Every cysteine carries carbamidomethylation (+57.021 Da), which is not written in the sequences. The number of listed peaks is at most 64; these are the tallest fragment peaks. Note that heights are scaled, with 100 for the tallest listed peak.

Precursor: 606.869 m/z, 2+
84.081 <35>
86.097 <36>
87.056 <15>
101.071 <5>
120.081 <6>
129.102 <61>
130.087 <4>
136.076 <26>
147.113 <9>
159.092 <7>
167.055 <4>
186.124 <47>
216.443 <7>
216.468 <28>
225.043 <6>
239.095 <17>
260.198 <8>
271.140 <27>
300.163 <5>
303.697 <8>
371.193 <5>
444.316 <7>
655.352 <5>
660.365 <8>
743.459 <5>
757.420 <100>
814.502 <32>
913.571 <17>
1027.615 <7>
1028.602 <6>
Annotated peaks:
147.113,y1 +K
260.198,y2 +L
444.316,y4 +AI
743.459,y7 +DAI
814.502,y8 +A
913.571,y9 +V
1027.615,y10 +N
186.124,b2 +GK
300.163,b3 +N
129.102,y1-18
130.087,y1-17
371.193,int ADAI
84.081,immonium K-17
86.097,immonium L/I
87.056,immonium N
Sequence: GKNVADAIAILK
Assignment confidence: 0.99
Calculated mass: 1211.7238 Da | Explained intensity: 53% | Source protein: Large ribosomal subunit protein uL22 (rplV, Q8DS19) | Taxon: Streptococcus mutans | Neutral mass: 1211.723 Da | Order not shown by the fragments: G1-K2, D6-I8, A9-I10

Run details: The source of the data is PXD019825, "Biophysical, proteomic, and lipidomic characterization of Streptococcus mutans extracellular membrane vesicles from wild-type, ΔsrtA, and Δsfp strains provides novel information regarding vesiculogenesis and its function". organism=Streptococcus mutans serotype C. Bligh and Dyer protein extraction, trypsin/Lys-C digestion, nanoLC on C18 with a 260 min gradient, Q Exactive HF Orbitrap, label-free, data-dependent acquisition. Sample conditions: material: cytoplasmic membrane; medium: Terleckyj defined medium; genotype: sfp deletion. Proteolysis was carried out with trypsin. The mass spectrometer was Q Exactive HF.